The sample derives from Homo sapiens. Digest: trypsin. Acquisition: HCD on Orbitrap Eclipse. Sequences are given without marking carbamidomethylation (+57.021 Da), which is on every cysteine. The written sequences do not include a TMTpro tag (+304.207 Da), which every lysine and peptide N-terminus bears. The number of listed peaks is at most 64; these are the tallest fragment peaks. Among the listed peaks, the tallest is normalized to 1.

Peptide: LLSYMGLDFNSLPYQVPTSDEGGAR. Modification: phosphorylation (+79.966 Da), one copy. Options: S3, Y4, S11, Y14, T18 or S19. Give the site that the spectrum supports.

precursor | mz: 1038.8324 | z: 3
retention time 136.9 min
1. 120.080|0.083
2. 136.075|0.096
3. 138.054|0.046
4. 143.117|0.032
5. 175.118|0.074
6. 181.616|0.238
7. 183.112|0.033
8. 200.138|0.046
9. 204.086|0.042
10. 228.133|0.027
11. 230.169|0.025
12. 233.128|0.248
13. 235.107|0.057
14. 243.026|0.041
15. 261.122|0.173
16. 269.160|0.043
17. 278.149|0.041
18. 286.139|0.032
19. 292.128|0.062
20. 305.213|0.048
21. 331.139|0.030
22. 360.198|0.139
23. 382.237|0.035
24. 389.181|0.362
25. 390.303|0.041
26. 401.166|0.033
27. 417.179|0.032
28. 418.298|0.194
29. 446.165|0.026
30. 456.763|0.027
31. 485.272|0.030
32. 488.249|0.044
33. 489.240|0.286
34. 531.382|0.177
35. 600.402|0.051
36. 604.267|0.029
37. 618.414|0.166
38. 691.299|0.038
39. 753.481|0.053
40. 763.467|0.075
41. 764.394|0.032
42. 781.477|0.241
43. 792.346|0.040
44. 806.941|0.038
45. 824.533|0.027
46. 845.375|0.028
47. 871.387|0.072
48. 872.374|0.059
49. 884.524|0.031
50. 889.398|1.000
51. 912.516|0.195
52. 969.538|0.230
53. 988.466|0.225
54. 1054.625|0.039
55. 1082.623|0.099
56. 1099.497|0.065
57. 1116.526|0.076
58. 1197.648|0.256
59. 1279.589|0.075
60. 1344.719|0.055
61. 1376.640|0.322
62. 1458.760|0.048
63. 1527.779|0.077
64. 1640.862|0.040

Take y12 at 1279.589 and y13 at 1376.640: this evidence fits S11 and not Y14. Compatible with b4 at 781.477, b6 at 969.538 and b8 at 1197.648: S11. Not compatible: Y4. Judged by y9 at 889.398, y10 at 988.466 and y13 at 1376.640, the fit is to S11 and not to T18. S11 bears the modification, and the peptide is LLSYMGLDFNS(+79.97)LPYQVPTSDEGGAR.

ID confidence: 0.99
Marked peaks: 175.118: y1, 360.198: y4, 489.240: y5, 604.267: y6, 691.299: y7, 792.346: y8, 889.398: y9, 988.466: y10, 1116.526: y11, 1279.589: y12, 1376.640: y13, 418.298: b1, 531.382: b2, 618.414: b3, 781.477: b4, 912.516: b5, 969.538: b6, 1082.623: b7, 1197.648: b8, 1344.719: b9, 1458.760: b10, 871.387: y9-H2O, 872.374: y9-NH3, 1099.497: y11-NH3, 600.402: b3-H2O, 763.467: b4-H2O, 1527.779: b11-H3PO4, 1640.862: b12-H3PO4, 390.303: a1, 753.481: a4, 884.524: a5, 1054.625: a7, 200.138: internal QV-CO, 228.133: internal QV, 233.128: internal PY-CO, 261.122: internal PY, 286.139: internal GLD, 292.128: internal YQ, 389.181: internal PYQ, 401.166: internal PTSD, 417.179: internal MGLD, 488.249: internal PYQV, 120.080: immonium F, 136.075: immonium Y, 305.213: whole tag